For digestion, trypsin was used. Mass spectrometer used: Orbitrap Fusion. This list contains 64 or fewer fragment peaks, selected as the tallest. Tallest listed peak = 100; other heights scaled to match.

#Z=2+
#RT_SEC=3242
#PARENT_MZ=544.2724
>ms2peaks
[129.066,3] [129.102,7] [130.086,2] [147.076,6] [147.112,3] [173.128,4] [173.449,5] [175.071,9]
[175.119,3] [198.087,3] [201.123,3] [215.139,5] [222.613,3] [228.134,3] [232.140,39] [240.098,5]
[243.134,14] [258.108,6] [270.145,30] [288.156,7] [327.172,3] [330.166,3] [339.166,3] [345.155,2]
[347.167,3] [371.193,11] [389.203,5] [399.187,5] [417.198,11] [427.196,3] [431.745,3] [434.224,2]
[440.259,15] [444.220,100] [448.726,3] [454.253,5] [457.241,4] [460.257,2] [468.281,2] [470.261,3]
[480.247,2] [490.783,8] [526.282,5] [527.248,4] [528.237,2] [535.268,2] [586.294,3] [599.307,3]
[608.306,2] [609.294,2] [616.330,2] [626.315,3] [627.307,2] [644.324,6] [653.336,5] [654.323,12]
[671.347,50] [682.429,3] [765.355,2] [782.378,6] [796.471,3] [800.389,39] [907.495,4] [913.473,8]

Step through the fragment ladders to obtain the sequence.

The precursor has m/z 544.2724 and charge 2+, which gives a neutral mass of 1086.530 Da.

The y series goes from the C-terminus, and its starting value is water plus a proton (19.018):
y1 175.119: +156.101 = R
y2 232.140: +57.021 = G
y3 347.167: +115.027 = D
y4 444.220: +97.053 = P
y6 671.347: +227.127 = possibly A + R, or L/I + N, or Q + V
y7 800.389: +129.042 = E
y8 913.473: +113.084 = L/I
Delta mass, final y ion to intact peptide (MH+): 174.06 = possibly A + C, or S + S

b ladder, starting at 1.007 for a proton, read from the N-terminus:
b2 175.071: +174.064 = possibly A + C, or S + S
b3 288.156: +113.085 = L/I
b4 417.198: +129.042 = E
b6 644.324: +227.126 = possibly A + R, or L/I + N, or Q + V

Together the steps give (174.064 Da)LE(227.126 Da)PDGR, with each open stretch written as its mass. L stands for leucine or isoleucine, which have the same mass.

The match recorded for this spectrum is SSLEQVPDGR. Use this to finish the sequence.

174.064 Da is SS, whose residues add up to 174.064.
227.126 Da is QV, whose residues add up to 227.127.
Calculated mass 1086.531 Da; observed 1086.530 Da.

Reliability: 99%
What each peak is: y4 = 444.220; y6 = 671.347; y2 = 232.140; y7 = 800.389; b3-H2O = 270.145; internal LE = 243.134; y6-NH3 = 654.323; b4 = 417.198; internal LEQ = 371.193; b2 = 175.071; y8 = 913.473; b3 = 288.156; y7-H2O = 782.378; b6 = 644.324; a2 = 147.076; internal EQ = 258.108; internal LE-CO = 215.139; b4-H2O = 399.187; a4 = 389.203; internal EQ-H2O = 240.098; y6-H2O = 653.336; b5-H2O = 527.248; internal SL-CO = 173.128; y8(2+) = 457.241; b6-H2O = 626.315; internal SL = 201.123; y4-NH3 = 427.196; y1 = 175.119; internal SLE = 330.166; y3 = 347.167; internal LEQV = 470.261; internal QV = 228.134; y8-NH3(2+) = 448.726; y6-H2O(2+) = 327.172; prec-H2O(2+) = 535.268; a6 = 616.330